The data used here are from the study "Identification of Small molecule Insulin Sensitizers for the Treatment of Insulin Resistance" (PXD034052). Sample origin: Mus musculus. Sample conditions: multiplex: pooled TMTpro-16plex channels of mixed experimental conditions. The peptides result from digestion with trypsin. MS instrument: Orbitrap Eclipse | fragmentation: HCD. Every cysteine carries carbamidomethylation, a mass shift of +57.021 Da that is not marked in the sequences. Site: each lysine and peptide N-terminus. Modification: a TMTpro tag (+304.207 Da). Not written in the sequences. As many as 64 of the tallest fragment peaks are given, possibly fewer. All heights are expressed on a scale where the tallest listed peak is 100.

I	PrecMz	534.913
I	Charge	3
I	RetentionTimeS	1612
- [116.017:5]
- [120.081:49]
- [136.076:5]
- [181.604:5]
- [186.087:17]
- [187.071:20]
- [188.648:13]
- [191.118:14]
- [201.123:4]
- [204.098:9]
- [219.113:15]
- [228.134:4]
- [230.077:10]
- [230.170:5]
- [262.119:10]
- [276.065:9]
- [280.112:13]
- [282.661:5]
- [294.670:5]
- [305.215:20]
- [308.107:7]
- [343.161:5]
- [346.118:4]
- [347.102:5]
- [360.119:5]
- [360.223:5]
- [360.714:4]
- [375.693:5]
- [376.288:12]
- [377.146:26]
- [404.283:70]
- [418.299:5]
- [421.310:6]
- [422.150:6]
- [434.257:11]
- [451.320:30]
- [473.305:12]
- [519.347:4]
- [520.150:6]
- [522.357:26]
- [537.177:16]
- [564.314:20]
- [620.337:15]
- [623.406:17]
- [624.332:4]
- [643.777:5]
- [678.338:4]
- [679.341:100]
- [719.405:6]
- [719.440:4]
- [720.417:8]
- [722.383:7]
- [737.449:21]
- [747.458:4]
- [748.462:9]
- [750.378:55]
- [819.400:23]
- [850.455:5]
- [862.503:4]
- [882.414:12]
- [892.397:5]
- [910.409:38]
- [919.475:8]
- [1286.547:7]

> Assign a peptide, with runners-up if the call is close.
1. VCDACFNDLQG, probability 0.99

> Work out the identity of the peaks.
* 679.341 = b3
* 404.283 = b1
* 750.378 = b4
* 120.081 = imm(F)
* 910.409 = b5
* 377.146 = int FND
* 305.215 = intact tag
* 564.314 = b2
* 187.071 = y2-NH3
* 186.087 = y2-H2O
* 537.177 = int CFND
* 280.112 = int CF-CO
* 882.414 = a5
* 376.288 = a1
* 262.119 = int FN
* 230.077 = int ND
* 204.098 = y2
* 276.065 = int CD
* 722.383 = a4
* 1286.547 = b8
* 308.107 = int CF
* 422.150 = int CFN
* 892.397 = b5-H2O
* 343.161 = int NDL
* 347.102 = int CDA

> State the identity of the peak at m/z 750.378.
m/z 750.378 is due to b4, that is, the first 4 residues (VCDA), charge 1+.

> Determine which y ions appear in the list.
y2.

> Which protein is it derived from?
Early endosome antigen 1 (Eea1, Q8BL66), residues 1401 to 1411.

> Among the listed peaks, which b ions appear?
b1, b2, b3, b4, b5 and b8.